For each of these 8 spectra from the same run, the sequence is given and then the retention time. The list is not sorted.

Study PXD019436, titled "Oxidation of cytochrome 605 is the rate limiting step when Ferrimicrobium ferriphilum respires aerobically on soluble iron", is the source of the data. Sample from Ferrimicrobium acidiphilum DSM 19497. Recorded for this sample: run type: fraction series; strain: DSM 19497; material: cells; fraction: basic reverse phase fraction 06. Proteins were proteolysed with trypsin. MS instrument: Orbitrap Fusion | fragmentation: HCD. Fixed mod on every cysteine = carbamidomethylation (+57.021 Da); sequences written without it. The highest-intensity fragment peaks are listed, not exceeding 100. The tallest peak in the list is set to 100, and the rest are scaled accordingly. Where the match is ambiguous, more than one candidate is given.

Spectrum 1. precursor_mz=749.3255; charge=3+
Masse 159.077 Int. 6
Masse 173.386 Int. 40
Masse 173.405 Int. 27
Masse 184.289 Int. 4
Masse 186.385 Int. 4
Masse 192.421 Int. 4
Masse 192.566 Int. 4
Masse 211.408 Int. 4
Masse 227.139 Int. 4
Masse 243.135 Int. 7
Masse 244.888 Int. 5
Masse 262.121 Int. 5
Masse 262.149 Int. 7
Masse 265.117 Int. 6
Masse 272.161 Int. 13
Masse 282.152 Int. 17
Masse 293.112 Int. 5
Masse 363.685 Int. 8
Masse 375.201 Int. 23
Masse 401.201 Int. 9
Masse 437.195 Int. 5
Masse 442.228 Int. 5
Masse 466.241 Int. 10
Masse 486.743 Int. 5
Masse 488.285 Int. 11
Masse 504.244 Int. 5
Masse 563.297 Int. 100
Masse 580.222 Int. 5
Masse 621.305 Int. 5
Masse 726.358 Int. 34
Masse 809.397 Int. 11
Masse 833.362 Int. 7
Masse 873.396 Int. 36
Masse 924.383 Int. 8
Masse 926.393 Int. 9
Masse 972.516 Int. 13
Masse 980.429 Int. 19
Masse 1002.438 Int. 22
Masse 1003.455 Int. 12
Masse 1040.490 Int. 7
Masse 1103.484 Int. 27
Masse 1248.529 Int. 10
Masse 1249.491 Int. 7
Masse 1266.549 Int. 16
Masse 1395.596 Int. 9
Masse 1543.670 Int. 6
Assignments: 262.149 is y2, 466.241 is y4, 563.297 is y5, 282.152 is y5²⁺, 726.358 is y6, 363.685 is y6²⁺, 873.396 is y7, 437.195 is y7²⁺, 1002.438 is y8, 1103.484 is y9, 1266.549 is y10, 1395.596 is y11, 159.077 is b2, 272.161 is b3, 401.201 is b4, 980.429 is b9, 809.397 is y7-CH4SO, 1248.529 is y10-H2O, 833.362 is b8-H2O, 243.135 is int(IE), 265.117 is int(TY), 293.112 is int(YE)
Possible sequences:
  SAIEGETYEYTEM(ox)YPGFSR (0.99)
Eluted at 33.5 min

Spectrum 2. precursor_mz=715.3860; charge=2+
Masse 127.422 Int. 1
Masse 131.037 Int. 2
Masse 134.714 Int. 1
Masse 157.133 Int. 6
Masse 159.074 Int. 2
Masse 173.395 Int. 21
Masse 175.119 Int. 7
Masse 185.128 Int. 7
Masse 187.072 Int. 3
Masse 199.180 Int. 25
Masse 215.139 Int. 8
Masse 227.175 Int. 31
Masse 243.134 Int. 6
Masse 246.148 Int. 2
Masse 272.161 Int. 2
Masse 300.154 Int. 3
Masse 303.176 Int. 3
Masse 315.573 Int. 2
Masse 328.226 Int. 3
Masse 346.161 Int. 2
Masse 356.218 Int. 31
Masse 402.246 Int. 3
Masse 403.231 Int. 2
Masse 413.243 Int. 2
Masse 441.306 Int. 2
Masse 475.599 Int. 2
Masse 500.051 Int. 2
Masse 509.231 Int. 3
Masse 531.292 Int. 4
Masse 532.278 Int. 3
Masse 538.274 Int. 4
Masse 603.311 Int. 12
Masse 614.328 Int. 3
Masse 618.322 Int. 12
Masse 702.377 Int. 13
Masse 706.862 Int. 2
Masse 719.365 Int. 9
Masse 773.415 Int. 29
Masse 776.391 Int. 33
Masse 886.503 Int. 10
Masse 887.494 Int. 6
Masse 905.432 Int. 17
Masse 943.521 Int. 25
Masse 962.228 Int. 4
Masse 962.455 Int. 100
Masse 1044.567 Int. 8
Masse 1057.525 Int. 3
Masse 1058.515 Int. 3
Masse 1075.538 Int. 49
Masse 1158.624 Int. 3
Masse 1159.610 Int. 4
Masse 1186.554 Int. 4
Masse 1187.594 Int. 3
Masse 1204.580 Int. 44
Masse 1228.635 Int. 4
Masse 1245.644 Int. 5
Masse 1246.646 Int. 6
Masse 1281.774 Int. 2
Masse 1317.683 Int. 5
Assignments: 175.119 is y1, 403.231 is y3, 532.278 is y4, 603.311 is y5, 702.377 is y6, 773.415 is y7, 886.503 is y8, 943.521 is y9, 1044.567 is y10, 1158.624 is y11, 1245.644 is y12, 185.128 is b2, 272.161 is b3, 1228.635 is y12-NH3, 614.328 is y12-H2O²⁺, 157.133 is a2, 706.862 is prec-NH3²⁺, 300.154 is int(VAE), 1246.646 is y12+i
Possible sequences:
  LASNTGLAVAEVER (0.99)
Likely also present: ILEIGEGTSEVQR, 2+, precursor 715.88. Ions: 227.175 is b2, 303.176 is y2, 356.218 is b3, 402.246 is y3, 531.292 is y4, 618.322 is y5, 719.365 is y6, 776.391 is y7, 905.432 is y8, 962.455 is y9, 1075.538 is y10, 1204.580 is y11
Eluted at 28.3 min

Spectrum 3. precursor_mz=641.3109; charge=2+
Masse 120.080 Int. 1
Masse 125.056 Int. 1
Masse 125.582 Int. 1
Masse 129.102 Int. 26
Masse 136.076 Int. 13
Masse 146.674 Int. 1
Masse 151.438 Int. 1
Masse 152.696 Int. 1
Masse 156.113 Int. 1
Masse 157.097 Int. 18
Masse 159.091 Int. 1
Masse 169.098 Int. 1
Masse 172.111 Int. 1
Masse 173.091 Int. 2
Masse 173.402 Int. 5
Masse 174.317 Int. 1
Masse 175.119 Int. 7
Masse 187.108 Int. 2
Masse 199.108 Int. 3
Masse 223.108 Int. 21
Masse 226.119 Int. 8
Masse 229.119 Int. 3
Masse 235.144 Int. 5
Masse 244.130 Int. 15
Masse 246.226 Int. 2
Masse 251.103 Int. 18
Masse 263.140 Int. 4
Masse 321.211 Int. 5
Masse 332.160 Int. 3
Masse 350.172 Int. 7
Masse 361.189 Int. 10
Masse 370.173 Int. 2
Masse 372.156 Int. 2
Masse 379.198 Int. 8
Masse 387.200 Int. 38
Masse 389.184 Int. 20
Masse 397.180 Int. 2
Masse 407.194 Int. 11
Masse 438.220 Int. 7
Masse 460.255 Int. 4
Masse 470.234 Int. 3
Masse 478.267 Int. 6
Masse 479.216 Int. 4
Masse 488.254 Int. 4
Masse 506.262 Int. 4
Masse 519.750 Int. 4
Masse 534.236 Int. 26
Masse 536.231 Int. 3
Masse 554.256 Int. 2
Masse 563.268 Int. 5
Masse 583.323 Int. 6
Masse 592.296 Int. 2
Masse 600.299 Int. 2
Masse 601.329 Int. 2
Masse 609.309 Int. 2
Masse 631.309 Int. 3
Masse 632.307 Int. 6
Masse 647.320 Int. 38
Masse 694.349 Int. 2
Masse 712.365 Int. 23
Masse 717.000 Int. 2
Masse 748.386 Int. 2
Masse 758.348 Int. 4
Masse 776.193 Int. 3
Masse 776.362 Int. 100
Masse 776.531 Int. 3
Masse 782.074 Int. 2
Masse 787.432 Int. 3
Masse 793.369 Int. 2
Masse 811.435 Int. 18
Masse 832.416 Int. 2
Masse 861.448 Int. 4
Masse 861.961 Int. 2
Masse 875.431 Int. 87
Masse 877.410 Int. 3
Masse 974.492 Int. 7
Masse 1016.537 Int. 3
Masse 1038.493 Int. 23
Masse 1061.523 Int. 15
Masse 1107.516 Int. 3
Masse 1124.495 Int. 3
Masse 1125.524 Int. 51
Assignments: 175.119 is y1, 387.200 is y3, 534.236 is y4, 647.320 is y5, 776.362 is y6, 875.431 is y7, 438.220 is y7²⁺, 1038.493 is y8, 519.750 is y8²⁺, 1125.524 is y9, 563.268 is y9²⁺, 157.097 is b2, 244.130 is b3, 407.194 is b4, 506.262 is b5, 748.386 is b7, 370.173 is y3-NH3, 470.234 is y4-CH4SO, 583.323 is y5-CH4SO, 712.365 is y6-CH4SO, 758.348 is y6-H2O, 811.435 is y7-CH4SO, 974.492 is y8-CH4SO, 1061.523 is y9-CH4SO, 554.256 is y9-H2O²⁺, 226.119 is b3-H2O, 389.184 is b4-H2O, 488.254 is b5-H2O, 877.410 is b8-H2O, 129.102 is a2, 379.198 is a4, 478.267 is a5, 609.309 is prec-CH4SO²⁺, 632.307 is prec-H2O²⁺, 169.098 is int(VS-H2O), 187.108 is int(VS), 223.108 is int(SY-CO), 229.119 is int(VE), 235.144 is int(YV-CO), 251.103 is int(SY), 263.140 is int(YV), 332.160 is int(VSY-H2O), 350.172 is int(VSY), 479.216 is int(SYVE), 136.076 is immonium Y
Possible sequences:
  GVSYVELM(ox)PDR (0.99)
Eluted at 28.3 min

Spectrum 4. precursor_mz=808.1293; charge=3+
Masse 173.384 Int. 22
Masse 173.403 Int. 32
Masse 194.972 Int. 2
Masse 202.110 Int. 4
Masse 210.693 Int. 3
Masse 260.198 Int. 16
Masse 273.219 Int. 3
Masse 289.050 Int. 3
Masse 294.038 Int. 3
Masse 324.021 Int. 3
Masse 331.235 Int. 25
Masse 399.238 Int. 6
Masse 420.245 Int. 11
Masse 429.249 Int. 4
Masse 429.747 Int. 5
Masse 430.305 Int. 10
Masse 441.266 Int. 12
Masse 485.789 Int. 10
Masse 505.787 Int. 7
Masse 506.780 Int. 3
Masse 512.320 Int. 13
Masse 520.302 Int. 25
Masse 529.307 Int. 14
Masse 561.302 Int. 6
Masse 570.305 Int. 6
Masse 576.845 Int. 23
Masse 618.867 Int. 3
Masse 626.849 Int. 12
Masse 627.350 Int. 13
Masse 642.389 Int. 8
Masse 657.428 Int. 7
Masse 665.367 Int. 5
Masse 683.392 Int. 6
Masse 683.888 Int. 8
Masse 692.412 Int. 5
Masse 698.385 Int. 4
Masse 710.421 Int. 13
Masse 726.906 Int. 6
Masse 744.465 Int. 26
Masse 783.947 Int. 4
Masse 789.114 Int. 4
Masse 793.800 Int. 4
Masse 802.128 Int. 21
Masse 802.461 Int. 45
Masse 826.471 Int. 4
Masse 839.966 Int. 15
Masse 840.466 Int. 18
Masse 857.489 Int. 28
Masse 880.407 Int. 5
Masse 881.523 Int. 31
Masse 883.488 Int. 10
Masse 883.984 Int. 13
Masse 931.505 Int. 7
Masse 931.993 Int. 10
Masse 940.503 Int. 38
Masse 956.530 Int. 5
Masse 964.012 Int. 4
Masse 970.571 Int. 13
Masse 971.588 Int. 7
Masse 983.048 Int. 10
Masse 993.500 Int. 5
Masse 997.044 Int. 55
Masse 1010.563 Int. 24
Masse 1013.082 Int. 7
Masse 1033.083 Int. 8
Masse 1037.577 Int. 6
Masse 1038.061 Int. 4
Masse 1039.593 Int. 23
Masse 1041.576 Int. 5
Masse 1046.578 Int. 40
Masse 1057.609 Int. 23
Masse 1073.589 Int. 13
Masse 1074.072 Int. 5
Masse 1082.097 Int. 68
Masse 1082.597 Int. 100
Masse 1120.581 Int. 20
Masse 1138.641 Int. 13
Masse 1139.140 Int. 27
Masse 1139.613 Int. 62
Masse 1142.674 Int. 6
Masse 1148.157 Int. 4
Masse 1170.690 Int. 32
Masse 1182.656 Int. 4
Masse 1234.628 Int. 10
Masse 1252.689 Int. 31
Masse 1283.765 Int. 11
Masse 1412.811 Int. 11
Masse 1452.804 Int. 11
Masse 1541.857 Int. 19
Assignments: 260.198 is y2, 331.235 is y3, 430.305 is y4, 657.428 is y6, 744.465 is y7, 881.523 is y8, 441.266 is y8²⁺, 1010.563 is y9, 505.787 is y9²⁺, 1139.613 is y10, 570.305 is y10²⁺, 1252.689 is y11, 626.849 is y11²⁺, 683.392 is y12²⁺, 1452.804 is y13, 726.906 is y13²⁺, 399.238 is b3, 512.320 is b4, 710.421 is b6, 857.489 is b7, 429.249 is b7²⁺, 970.571 is b8, 485.789 is b8²⁺, 1057.609 is b9, 529.307 is b9²⁺, 1170.690 is b10, 1283.765 is b11, 642.389 is b11²⁺, 1412.811 is b12, 1541.857 is b13, 839.966 is b14²⁺, 883.488 is b15²⁺, 940.503 is b16²⁺, 997.044 is b17²⁺, 1046.578 is b18²⁺, 1082.097 is b19²⁺, 1138.641 is b20²⁺, 561.302 is y10-H2O²⁺, 692.412 is b6-H2O, 840.466 is b7-NH3, 420.245 is b7-H2O²⁺, 1039.593 is b9-H2O, 520.302 is b9-H2O²⁺, 576.845 is b10-H2O²⁺, 931.505 is b16-H2O²⁺, 931.993 is b16-NH3²⁺, 1037.577 is b18-H2O²⁺, 1038.061 is b18-NH3²⁺, 1073.589 is b19-NH3²⁺, 802.128 is prec-H2O³⁺, 802.461 is prec-NH3³⁺, 429.747 is b7²⁺+i, 627.350 is y11²⁺+i, 683.888 is y12²⁺+i, 883.984 is b15²⁺+i, 1082.597 is b19²⁺+i, 1139.140 is b20²⁺+i
Possible sequences:
  RIEIPTFLSLLEEHSNIVAIK (0.99)
Eluted at 45.0 min

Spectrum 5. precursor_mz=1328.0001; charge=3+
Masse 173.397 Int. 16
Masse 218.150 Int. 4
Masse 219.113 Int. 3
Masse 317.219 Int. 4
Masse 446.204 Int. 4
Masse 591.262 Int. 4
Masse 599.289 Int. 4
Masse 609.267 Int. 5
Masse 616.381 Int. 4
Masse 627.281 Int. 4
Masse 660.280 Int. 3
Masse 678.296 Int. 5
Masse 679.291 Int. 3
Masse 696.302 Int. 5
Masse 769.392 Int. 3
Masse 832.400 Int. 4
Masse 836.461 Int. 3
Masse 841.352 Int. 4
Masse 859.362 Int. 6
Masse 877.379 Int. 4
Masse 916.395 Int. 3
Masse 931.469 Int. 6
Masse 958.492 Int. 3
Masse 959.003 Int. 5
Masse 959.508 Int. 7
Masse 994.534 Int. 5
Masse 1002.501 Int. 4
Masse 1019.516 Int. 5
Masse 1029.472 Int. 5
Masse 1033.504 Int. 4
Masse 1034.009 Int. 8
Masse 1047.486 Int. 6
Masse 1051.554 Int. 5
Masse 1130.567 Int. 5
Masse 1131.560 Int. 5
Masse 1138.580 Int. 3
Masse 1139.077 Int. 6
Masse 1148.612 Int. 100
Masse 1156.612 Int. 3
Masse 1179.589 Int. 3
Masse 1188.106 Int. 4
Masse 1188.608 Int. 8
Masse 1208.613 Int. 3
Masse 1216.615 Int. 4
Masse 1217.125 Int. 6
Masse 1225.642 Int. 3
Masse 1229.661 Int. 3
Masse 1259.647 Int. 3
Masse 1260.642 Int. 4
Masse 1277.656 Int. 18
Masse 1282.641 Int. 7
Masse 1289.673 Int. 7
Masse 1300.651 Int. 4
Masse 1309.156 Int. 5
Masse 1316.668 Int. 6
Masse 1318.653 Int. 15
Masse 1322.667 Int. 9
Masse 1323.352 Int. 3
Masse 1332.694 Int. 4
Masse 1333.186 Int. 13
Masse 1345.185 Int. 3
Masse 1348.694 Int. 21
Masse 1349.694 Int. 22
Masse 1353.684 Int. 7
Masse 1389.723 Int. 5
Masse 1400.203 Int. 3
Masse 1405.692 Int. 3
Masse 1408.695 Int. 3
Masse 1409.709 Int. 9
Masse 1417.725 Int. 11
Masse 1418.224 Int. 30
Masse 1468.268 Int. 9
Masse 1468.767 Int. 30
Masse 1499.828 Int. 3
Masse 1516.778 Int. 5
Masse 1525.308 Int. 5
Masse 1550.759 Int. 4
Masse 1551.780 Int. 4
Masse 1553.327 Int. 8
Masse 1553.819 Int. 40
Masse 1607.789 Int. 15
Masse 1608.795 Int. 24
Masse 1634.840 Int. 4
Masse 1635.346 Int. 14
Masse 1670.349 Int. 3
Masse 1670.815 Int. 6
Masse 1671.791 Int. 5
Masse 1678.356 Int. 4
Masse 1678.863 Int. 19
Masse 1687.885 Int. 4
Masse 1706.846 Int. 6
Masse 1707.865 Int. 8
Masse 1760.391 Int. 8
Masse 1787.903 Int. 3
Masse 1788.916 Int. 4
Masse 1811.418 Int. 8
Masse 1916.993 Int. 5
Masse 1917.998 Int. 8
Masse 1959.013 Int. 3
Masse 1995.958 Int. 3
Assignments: 218.150 is y2, 317.219 is y3, 616.381 is y5, 836.461 is y7, 994.534 is y9, 1051.554 is y10, 1148.612 is y11, 1277.656 is y12, 1348.694 is y13, 1550.759 is y15, 1607.789 is y16, 1706.846 is y17, 1916.993 is y19, 959.003 is y19²⁺, 1156.612 is y23²⁺, 1260.642 is y25²⁺, 1332.694 is y27²⁺, 1417.725 is y29²⁺, 1468.268 is y30²⁺, 1553.327 is y32²⁺, 1634.840 is y33²⁺, 1678.356 is y34²⁺, 1917.998 is y39²⁺, 219.113 is b2, 627.281 is b6, 877.379 is b8, 1047.486 is b10, 1318.653 is b13, 1033.504 is b21²⁺, 1138.580 is b23²⁺, 1188.106 is b24²⁺, 1216.615 is b25²⁺, 1259.647 is y12-H2O, 446.204 is b5-H2O, 609.267 is b6-H2O, 696.302 is b7-H2O, 859.362 is b8-H2O, 916.395 is b9-H2O, 1029.472 is b10-H2O, 1179.589 is b24-NH3²⁺, 1309.156 is b27-NH3²⁺, 1408.695 is b29-H2O²⁺, 959.508 is y19²⁺+i, 1034.009 is b21²⁺+i, 1139.077 is b23²⁺+i, 1188.608 is b24²⁺+i, 1217.125 is b25²⁺+i, 1333.186 is y27²⁺+i, 1349.694 is y13+i, 1418.224 is y29²⁺+i, 1468.767 is y30²⁺+i, 1608.795 is y16+i, 1635.346 is y33²⁺+i
Possible sequences:
  FAGSTYSYGITGLSGAHPLNAPIVGMAAEPGGTGYWLVAK (0.99)
Eluted at 43.7 min

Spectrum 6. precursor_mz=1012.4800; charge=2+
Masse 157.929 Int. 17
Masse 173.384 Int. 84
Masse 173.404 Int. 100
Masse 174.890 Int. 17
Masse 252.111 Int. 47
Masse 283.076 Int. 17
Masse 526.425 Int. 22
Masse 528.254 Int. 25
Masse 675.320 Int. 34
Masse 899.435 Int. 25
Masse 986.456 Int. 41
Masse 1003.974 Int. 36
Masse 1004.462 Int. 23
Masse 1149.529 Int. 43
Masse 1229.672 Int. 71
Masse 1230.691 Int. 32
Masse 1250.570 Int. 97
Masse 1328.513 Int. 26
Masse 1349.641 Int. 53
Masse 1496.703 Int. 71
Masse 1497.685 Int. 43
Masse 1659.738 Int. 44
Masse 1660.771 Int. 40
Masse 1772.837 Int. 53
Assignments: 899.435 is y8, 986.456 is y9, 1149.529 is y10, 1250.570 is y11, 1349.641 is y12, 1496.703 is y13, 1659.738 is y14, 1772.837 is y15, 252.111 is b2, 528.254 is b4, 675.320 is b5, 1497.685 is b13-NH3, 1003.974 is prec-NH3²⁺
Possible sequences:
  HNLYFVTYSSSNTSTFR (0.99)
Eluted at 31.5 min

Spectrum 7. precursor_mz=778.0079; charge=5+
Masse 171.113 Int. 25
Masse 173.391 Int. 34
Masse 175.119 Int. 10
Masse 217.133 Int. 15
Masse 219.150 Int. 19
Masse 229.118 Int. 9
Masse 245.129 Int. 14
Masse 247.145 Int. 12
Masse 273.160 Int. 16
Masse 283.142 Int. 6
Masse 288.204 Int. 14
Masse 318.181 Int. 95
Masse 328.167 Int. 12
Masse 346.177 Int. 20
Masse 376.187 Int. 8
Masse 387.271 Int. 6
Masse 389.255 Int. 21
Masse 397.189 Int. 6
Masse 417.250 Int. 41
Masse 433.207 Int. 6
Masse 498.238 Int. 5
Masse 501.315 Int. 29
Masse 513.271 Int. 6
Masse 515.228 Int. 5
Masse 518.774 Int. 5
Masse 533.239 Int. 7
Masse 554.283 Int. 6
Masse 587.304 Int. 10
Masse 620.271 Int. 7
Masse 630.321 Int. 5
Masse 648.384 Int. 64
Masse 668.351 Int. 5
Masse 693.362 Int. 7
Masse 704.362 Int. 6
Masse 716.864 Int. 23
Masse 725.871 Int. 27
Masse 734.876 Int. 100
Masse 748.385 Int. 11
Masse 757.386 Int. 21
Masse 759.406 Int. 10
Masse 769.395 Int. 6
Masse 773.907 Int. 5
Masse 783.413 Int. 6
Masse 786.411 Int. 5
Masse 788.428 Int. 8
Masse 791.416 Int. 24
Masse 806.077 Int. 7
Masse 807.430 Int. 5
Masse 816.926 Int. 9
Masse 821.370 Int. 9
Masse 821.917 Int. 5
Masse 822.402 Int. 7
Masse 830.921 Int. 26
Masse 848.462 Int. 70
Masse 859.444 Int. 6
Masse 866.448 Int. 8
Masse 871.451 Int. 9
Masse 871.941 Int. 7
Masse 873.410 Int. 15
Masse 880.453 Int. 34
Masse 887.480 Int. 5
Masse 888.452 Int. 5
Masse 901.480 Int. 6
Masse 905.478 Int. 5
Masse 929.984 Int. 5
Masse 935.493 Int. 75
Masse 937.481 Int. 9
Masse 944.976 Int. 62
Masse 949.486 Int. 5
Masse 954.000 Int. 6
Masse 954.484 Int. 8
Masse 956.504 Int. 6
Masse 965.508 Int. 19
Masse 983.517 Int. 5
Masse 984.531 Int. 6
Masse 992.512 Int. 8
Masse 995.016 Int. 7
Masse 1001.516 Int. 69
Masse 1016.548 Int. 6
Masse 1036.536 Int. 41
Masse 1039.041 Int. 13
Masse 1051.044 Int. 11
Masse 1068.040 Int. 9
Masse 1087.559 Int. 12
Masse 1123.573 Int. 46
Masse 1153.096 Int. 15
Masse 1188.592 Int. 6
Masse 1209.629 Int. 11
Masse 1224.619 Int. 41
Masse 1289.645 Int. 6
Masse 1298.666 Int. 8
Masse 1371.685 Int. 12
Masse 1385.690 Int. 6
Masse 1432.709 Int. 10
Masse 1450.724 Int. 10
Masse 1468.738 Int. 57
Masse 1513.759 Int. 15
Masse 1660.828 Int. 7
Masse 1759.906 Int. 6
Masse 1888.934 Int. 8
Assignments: 175.119 is y1, 288.204 is y2, 387.271 is y3, 501.315 is y4, 648.384 is y5, 848.462 is y7, 935.493 is y8, 1036.536 is y9, 518.774 is y9²⁺, 1123.573 is y10, 1224.619 is y11, 1371.685 is y12, 1468.738 is y13, 734.876 is y13²⁺, 791.416 is y14²⁺, 905.478 is y16²⁺, 866.448 is y23³⁺, 171.113 is b2, 318.181 is b3, 417.250 is b4, 786.411 is b8, 949.486 is b9, 1289.645 is b13, 901.480 is b18²⁺, 965.508 is b19²⁺, 1039.041 is b20²⁺, 1153.096 is b22²⁺, 1209.629 is b23²⁺, 759.406 is y6-H2O, 1450.724 is y13-H2O, 725.871 is y13-H2O²⁺, 769.395 is b8-NH3, 956.504 is b19-H2O²⁺, 389.255 is a4, 217.133 is int(PF-CO), 219.150 is int(VF-CO), 229.118 is int(VE), 245.129 is int(PF), 247.145 is int(VF), 283.142 is int(PNA), 328.167 is int(PFT-H2O), 346.177 is int(PFT), 376.187 is int(FVE), 433.207 is int(PFTS), 533.239 is int(PNASY), 620.271 is int(PNASYS)
Possible sequences:
  AVFVPNASYSGPVKPSLSQFVELPFTSTSAEFNVLR (0.99)
Eluted at 46.8 min

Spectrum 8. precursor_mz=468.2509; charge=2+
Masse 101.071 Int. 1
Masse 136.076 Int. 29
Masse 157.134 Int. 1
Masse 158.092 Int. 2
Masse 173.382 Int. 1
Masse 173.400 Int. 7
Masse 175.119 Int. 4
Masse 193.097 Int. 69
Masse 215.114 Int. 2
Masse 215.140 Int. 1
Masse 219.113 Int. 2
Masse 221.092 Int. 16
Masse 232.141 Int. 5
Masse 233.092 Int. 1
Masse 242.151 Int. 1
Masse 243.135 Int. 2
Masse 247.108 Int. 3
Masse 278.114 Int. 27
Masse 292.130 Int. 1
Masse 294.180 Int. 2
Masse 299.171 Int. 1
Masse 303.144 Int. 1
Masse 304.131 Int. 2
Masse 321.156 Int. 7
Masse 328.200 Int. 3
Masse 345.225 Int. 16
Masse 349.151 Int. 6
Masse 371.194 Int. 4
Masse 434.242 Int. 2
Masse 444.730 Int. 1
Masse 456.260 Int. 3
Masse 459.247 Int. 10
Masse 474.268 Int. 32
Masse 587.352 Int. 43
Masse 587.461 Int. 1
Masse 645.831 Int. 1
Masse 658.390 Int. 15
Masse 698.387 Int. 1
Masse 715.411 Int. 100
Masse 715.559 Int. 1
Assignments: 175.119 is y1, 232.141 is y2, 345.225 is y3, 474.268 is y4, 587.352 is y5, 294.180 is y5²⁺, 658.390 is y6, 715.411 is y7, 221.092 is b2, 278.114 is b3, 349.151 is b4, 158.092 is y1-NH3, 215.114 is y2-NH3, 328.200 is y3-NH3, 456.260 is y4-H2O, 698.387 is y7-NH3, 193.097 is a2, 321.156 is a4, 459.247 is prec-H2O²⁺, 215.140 is int(IE-CO), 242.151 is int(GAI), 243.135 is int(IE), 292.130 is int(YGA), 371.194 is int(GAIE), 136.076 is immonium Y
Possible sequences:
  GYGAIEIGR (0.99)
Eluted at 26.6 min